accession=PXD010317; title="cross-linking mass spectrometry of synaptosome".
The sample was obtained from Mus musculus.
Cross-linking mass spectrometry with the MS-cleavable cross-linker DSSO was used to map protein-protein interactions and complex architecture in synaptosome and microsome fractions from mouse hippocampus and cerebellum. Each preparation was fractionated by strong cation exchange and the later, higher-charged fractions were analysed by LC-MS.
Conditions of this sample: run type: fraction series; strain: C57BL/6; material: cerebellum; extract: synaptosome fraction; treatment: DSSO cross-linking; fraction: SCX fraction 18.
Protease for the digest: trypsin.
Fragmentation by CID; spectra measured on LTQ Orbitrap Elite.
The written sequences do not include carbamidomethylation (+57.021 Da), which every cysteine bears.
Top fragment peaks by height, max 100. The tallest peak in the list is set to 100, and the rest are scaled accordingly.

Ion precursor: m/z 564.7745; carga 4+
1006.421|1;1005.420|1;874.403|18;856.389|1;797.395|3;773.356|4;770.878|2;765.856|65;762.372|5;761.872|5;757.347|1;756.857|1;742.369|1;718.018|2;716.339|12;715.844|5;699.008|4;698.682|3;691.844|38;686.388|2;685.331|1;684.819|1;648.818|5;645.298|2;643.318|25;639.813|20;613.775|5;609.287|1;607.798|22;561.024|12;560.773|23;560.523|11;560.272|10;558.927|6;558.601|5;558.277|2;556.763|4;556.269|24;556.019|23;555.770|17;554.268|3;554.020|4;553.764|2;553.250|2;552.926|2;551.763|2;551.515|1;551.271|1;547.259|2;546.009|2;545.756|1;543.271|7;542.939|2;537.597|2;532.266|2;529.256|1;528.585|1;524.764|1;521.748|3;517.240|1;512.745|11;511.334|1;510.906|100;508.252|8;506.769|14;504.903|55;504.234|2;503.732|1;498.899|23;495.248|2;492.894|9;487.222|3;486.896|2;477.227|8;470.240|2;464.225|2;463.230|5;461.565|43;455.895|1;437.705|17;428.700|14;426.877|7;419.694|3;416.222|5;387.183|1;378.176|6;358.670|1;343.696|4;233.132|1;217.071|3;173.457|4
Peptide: SGSREQAGTPASDGSRGPGSPAAR
How sure: 90%
PTMs: none
Elemental formula: C88H146N34O36
Intensity explained: 42%
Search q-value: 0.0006
Protein: Junction-mediating and -regulatory protein (Jmy, Q9QXM1)
Residues: 56-79
Precursor neutral mass: 2255.069 Da
Peak identities: b7++ 358.670; b8-H2O++ 378.176; b8++ 387.183; b9-H2O++ 428.700; b9++ 437.705; y15+++ 461.565; b10-H2O++ 477.227; y16+++ 495.248; y11++ 506.769; b11-H2O++ 512.745; b5+ 517.240; b11++ 521.748; y12-NH3++ 555.770; prec-H2O++++ 560.272; prec-NH3++++ 560.523; prec-NH3++++ 13C 560.773; prec-NH3++++ 13C2 561.024; y13++ 607.798; b13-H2O++ 613.775; y14++ 643.318; b6+ 645.298; y15++ 691.844; b7+ 716.339; y16++ 742.369; y17-H2O++ 761.872; y17-NH3++ 762.372; y17++ 770.878; b8+ 773.356; y18-H2O++ 797.395; b9-H2O+ 856.389; b9+ 874.403